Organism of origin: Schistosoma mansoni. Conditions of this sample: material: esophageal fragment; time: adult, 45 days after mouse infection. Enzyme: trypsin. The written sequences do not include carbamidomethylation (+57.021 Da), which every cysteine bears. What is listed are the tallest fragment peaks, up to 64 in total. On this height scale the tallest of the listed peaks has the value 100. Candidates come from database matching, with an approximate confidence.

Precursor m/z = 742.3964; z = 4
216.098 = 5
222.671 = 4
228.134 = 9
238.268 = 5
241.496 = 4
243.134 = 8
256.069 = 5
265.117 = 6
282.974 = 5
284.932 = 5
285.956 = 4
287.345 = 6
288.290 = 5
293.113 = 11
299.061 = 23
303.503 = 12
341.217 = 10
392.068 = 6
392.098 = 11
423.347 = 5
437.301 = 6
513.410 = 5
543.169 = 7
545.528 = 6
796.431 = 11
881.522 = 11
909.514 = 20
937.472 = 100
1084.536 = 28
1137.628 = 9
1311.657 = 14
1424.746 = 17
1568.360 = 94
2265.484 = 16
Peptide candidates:
* LRLPNDSLVEYEILNLFPFSSESKR, probability 90%
Theoretical neutral mass: 2965.5549 Da; Explained intensity: 52%; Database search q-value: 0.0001; Organism: Schistosoma mansoni; Observed mass: 2965.556 Da
Explained peaks: internal LN at 228.13, internal EI at 243.13, internal EY-CO at 265.12, internal EY at 293.11, internal ILN at 341.22, b7 at 796.43, a8 at 881.52, b8 at 909.51, y8 at 937.47, y9 at 1084.54, b10 at 1137.63, y11 at 1311.66, y12 at 1424.75